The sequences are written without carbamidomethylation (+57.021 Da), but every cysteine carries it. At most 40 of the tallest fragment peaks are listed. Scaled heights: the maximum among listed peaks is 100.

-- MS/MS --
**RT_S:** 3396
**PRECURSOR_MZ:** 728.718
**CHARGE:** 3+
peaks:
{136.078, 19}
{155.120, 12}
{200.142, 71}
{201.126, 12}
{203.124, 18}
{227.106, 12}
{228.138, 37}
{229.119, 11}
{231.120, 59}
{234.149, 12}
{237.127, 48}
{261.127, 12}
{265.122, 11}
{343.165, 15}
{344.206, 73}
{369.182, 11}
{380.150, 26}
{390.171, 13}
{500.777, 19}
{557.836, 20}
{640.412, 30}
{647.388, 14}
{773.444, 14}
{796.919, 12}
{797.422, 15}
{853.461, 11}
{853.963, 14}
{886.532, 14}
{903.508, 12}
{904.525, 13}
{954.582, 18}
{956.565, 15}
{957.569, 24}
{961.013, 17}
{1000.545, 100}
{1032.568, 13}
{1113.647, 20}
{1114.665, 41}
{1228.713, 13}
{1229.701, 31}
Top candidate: TYDVIVDFAGAPVKDSMSLR (fairly high)
PTMs: none | Monoisotopic mass: 2183.0933 Da | Intensity explained: 18% | Bond coverage: 5 of 19 | From protein: Serine protease (CNY62_05420, A0A1D2LMJ5) | Position in protein: 384-403 | Observed mass: 2183.132 Da
Fragment annotation:
- 237.127: a2
- 380.150: b3
- 136.078: Y immonium
- 797.422: y15++ isotope
- 853.963: y16++ isotope
- 1032.568: y9
- 796.919: y15++
- 265.122: b2
- 853.461: y16++

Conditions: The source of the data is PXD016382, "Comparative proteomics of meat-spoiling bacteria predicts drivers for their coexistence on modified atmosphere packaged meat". Experimental condition: material: bacterial cells; medium: meat simulation medium; time: exponential growth phase. Proteins were subjected to digestion with trypsin. Precursors were fragmented using HCD; instrument: Q Exactive HF-X.